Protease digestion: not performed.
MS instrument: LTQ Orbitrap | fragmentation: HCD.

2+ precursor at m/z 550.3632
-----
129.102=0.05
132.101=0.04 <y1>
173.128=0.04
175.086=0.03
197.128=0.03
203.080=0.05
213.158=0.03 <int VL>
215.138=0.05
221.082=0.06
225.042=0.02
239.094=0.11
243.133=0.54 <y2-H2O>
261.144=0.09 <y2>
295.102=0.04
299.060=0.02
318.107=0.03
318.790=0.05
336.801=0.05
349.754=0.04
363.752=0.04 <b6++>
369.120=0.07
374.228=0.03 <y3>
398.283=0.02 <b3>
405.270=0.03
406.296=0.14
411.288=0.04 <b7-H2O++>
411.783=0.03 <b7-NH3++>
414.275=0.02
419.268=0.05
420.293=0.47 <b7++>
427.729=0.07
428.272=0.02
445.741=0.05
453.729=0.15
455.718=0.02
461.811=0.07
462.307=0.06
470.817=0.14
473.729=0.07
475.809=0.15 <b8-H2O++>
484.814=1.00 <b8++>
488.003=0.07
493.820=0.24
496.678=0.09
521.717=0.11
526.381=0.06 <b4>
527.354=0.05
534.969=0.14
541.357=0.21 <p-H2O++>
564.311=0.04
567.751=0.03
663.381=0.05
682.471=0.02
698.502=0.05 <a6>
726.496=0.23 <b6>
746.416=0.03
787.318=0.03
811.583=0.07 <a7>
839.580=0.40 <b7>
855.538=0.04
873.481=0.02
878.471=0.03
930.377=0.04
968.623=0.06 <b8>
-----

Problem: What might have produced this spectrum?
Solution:
1. KRLKTVLEL (98%)

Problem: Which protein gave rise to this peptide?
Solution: Caprin-1 (CAPRIN1, Q14444), residues 144 to 152.

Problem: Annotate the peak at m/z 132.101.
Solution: m/z 132.101 is labelled y1, which refers to the last residue (L), charge 1+.

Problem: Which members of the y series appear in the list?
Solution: y1, y2 and y3.

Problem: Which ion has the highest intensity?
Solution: m/z 484.814 is identified as b8++, representing the first 8 residues (KRLKTVLE), charge 2+.